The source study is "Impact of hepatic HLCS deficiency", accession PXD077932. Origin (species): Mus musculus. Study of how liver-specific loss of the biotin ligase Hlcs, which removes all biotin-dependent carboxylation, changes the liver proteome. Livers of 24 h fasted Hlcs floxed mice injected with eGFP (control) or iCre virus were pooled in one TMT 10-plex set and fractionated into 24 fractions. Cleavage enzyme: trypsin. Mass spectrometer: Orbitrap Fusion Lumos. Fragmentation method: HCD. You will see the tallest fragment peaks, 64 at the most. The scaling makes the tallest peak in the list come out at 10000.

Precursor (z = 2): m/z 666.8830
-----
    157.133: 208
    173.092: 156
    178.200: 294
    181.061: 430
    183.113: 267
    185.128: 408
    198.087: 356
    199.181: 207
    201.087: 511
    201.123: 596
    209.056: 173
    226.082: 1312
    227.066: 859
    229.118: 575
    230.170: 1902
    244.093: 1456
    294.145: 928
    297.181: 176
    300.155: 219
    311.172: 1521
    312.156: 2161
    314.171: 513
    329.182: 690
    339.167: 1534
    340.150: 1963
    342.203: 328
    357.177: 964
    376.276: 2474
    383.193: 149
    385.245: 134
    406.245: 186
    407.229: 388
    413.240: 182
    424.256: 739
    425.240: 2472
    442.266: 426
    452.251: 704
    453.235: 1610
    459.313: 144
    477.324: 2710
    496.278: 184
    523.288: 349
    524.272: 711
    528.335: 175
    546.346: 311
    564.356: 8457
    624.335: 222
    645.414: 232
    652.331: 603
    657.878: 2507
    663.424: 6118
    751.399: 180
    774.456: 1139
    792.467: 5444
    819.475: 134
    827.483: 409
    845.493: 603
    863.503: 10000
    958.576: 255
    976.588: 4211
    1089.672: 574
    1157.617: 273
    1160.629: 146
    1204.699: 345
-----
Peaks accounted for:
376.276: y1 +K[TMT6plex]
477.324: y2 +T
792.467: y5 +TDV
976.588: y7 +AL
1089.672: y8 +L
1204.699: y9 +D
244.093: b2 +QD
357.177: b3 +L
459.313: y2-H2O
774.456: y5-H2O
958.576: y7-H2O
226.082: b2-H2O
227.066: b2-NH3
339.167: b3-H2O
340.150: b3-NH3
523.288: b5-H2O
524.272: b5-NH3
624.335: b6-H2O
329.182: a3
657.878: precursor-H2O++
300.155: int. DLA
413.240: int. DLAL
230.170: cleaved tag
Possible peptides:
  QDLALTDVTK[TMT6plex] (75%)